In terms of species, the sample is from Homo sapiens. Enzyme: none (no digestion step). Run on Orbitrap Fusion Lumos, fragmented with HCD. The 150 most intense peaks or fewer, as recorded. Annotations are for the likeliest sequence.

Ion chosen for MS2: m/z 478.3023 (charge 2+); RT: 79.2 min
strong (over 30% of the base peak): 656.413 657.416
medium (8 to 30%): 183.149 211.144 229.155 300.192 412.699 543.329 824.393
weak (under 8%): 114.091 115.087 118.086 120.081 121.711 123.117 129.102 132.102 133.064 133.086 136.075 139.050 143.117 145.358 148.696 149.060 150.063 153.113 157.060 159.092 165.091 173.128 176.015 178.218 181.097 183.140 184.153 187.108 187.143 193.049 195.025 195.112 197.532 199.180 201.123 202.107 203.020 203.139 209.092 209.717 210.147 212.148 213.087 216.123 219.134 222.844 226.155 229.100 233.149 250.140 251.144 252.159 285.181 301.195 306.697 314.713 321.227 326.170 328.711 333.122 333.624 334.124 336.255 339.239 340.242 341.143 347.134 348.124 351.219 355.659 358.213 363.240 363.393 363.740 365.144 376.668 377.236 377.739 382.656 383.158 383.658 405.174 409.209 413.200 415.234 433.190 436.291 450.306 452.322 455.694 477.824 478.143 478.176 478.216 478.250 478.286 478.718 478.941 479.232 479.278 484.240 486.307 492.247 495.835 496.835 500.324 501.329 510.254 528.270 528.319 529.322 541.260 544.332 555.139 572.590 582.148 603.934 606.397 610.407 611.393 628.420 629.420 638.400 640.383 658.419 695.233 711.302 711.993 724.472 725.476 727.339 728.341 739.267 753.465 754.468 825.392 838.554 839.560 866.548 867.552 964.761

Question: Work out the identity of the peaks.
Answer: 120.081 is immonium F; 183.149 is int PI-CO; 184.153 is int PI-CO M+1; 203.139 is y2; 211.144 is int PI; 212.148 is int PI M+1; 226.155 is b2; 300.192 is y3; 301.195 is y3 M+1; 321.227 is b3-H2O; 328.711 is b6(2+); 339.239 is b3; 340.242 is b3 M+1; 358.213 is int PIF; 377.236 is b7(2+); 377.739 is b7(2+) M+1; 415.234 is int PIFG; 486.307 is b4; 528.319 is int PIFGI; 529.322 is int PIFGI M+1; 543.329 is b5; 544.332 is b5 M+1; 628.420 is a6; 629.420 is a6 M+1; 638.400 is b6-H2O; 656.413 is b6; 657.416 is b6 M+1; 658.419 is b6 M+2; 725.476 is a7; 753.465 is b7; 754.468 is b7 M+1; 838.554 is a8; 839.560 is a8 M+1; 866.548 is b8; 867.552 is b8 M+1

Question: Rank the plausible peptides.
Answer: {"KPIFGIPLA": 0.99}